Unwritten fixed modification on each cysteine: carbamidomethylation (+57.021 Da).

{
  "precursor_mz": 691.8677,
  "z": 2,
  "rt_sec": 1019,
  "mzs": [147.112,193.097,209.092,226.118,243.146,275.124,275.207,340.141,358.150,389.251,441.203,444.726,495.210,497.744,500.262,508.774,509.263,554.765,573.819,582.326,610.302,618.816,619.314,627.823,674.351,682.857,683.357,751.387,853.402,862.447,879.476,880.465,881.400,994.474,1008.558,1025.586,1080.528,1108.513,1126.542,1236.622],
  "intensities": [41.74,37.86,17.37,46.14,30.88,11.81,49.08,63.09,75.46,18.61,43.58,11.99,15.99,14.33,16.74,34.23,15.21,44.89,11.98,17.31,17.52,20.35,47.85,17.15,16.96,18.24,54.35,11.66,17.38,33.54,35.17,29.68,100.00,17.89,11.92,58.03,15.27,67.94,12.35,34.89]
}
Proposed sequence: GYHHRTEINKK [high, 85%] or GYHHRTELNKK [very low, 15%]
PTMs: none
Elemental formula: C60H95N21O17
Theoretical neutral mass: 1381.7215 Da
Precursor mass error: -0.5 ppm
Cleavages seen: 6 of 10
Observed mass: 1381.721 Da
Fragment ions (first sequence):
147.112: y1
193.097: a2
243.146: NK internal
275.124: HH internal
275.207: y2
340.141: b3-H2O
358.150: b3
389.251: y3
441.203: b7++
495.210: b4
497.744: b8++
554.765: b9++
610.302: b10-NH3++
618.816: b10++
682.857: prec-H2O++
683.357: prec-NH3++
853.402: a7
881.400: b7
994.474: b8
1008.558: y8-NH3
1025.586: y8
1080.528: a9
1108.513: b9
1236.622: b10

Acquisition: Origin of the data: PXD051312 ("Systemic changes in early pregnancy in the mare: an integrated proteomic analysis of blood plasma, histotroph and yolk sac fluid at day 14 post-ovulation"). The biological material was derived from Equus caballus. Plasma lysed in Na2CO3 with inhibitors, sonicated, urea/thiourea denatured, reduced (DTT), alkylated (iodoacetamide), Lys-C/trypsin digested, lipids precipitated with formic acid, desalted; processed in batches of 12; LC-MS/MS on Orbitrap (Exactive Plus / Exploris 480). Digestion was done with trypsin. The spectra were recorded with HCD fragmentation.